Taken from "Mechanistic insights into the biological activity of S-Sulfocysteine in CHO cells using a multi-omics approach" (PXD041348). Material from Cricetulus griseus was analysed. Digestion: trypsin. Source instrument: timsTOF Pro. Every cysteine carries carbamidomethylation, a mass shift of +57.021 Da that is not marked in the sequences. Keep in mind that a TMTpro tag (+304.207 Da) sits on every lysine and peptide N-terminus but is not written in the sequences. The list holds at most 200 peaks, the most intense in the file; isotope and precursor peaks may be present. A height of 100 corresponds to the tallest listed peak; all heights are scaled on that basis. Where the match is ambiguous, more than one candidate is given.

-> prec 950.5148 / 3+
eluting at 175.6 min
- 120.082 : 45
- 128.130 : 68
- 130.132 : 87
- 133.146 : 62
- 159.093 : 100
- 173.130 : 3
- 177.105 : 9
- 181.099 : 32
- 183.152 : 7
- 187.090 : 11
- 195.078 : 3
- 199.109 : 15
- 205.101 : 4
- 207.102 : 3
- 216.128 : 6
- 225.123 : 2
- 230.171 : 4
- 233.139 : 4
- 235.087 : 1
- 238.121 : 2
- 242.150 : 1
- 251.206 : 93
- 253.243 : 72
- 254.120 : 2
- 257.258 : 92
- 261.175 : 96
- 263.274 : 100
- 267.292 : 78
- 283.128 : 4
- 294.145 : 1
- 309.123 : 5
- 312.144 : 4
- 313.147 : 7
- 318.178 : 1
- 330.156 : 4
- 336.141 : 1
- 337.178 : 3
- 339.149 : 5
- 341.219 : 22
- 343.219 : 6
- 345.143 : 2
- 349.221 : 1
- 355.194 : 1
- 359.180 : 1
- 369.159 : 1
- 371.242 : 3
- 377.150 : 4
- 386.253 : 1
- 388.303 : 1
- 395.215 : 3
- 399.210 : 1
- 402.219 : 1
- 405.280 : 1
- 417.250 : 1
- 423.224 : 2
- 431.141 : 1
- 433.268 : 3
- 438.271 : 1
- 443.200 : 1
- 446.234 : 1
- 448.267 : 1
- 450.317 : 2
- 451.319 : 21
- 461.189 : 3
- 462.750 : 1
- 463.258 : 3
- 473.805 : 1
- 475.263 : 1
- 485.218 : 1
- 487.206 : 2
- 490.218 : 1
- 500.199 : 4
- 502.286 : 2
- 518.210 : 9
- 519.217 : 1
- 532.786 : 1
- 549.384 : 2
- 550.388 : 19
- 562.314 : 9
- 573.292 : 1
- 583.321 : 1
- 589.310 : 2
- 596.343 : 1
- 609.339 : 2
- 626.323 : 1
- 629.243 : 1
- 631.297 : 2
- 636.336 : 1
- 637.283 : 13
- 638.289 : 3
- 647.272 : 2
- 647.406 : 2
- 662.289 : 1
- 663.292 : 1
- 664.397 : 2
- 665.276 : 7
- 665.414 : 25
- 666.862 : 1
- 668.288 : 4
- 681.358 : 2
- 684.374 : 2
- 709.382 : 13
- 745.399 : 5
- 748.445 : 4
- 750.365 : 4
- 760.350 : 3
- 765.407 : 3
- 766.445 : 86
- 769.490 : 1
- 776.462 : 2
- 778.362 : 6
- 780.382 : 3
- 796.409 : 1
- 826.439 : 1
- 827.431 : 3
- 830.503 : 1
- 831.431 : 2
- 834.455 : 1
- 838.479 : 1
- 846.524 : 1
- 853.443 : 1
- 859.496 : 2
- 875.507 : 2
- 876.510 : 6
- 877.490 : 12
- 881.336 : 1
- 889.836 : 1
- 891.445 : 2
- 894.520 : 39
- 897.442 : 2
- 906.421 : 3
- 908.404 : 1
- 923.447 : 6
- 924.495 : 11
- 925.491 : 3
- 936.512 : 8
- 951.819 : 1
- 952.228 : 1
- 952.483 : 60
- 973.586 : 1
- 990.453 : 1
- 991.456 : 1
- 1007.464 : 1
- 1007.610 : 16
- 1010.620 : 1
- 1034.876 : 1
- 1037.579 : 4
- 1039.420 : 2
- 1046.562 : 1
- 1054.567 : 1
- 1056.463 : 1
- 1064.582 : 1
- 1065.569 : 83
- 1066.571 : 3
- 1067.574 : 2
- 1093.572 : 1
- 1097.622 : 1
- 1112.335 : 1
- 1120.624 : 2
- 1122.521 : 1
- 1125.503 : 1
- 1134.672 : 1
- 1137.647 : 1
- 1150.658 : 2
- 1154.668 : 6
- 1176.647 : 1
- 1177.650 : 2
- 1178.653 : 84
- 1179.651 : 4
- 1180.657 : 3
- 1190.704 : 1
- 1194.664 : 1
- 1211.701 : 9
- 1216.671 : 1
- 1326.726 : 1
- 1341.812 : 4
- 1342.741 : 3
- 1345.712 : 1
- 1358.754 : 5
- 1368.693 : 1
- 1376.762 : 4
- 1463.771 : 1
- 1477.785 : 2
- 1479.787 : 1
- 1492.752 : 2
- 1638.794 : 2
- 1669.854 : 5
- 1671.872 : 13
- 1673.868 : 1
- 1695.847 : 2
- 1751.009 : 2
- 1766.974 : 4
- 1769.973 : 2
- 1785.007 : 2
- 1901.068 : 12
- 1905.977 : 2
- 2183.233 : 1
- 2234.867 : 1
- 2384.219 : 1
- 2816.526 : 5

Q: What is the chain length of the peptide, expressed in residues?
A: 19 amino acid residues.

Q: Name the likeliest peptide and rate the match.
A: QEFGWLLPTMMGFLQTDVK
Confidence: firm, 99%

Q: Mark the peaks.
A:
451.319: y(1)
550.388: y(2)
665.414: y(3)
894.520: y(5)
1007.610: y(6)
1154.668: y(7)
1211.701: y(8)
1342.741: y(9)
1671.872: y(12)
433.268: b(1)
562.314: b(2)
709.382: b(3)
952.483: b(5)
1065.569: b(6)
1178.653: b(7)
1376.762: b(9)
1695.847: b(12)
647.406: y(3)-18
748.445: y(4)-18
876.510: y(5)-18
877.490: y(5)-17
1137.647: y(7)-17
1194.664: y(8)-17
827.431: y(12)-18^2+
1358.754: b(9)-18
405.280: a(1)
1037.579: a(6)
1150.658: a(7)
318.178: internal GFL
461.189: internal PTMM
518.210: internal PTMMG
665.276: internal PTMMGF
120.082: imm(F)
159.093: imm(W)
128.130: reporter ion
130.132: reporter ion
133.146: reporter ion
519.217: internal PTMMG iso1
1066.571: b(6) iso1
1067.574: b(6) iso2
1179.651: b(7) iso1
1180.657: b(7) iso2